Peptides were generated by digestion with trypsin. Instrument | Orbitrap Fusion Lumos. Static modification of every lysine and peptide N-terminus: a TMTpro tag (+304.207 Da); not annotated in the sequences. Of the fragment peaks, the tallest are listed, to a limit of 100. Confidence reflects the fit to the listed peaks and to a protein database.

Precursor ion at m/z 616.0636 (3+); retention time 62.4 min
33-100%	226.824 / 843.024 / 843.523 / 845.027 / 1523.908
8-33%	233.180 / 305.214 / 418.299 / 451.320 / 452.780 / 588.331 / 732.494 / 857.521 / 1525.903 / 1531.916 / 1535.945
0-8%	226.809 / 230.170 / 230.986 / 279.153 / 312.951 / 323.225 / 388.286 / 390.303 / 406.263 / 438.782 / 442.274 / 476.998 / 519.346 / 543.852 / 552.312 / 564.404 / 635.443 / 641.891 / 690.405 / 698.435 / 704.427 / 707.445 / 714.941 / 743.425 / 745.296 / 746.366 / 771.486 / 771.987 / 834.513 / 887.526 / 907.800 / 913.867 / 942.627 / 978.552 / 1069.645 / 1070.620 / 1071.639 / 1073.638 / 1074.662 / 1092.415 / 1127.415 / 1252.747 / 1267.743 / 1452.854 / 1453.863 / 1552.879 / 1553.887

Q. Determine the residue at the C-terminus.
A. That is lysine (K).

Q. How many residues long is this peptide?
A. The peptide has 12 residues.

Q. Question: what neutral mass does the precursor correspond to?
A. Neutral mass: 1845.169 Da; formula: (m/z − 1.00728) × 3.

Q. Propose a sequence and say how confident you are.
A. {"ITGTARPLPAIK": "near certain"}

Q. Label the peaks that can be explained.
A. [(451.320, "y1"), (564.404, "y2"), (635.443, "y3"), (732.494, "y4"), (942.627, "y6"), (714.941, "y11^2"), (418.299, "b1"), (519.346, "b2"), (452.780, "b6^2"), (641.891, "b10^2"), (698.435, "b11^2"), (887.526, "b6-NH3"), (390.303, "a1"), (305.214, "whole tag")]

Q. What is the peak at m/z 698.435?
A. The peak at m/z 698.435 belongs to b11^2, i.e. the first 11 residues (ITGTARPLPAI), charge 2+.

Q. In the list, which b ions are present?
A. b1, b2, b6, b10 and b11.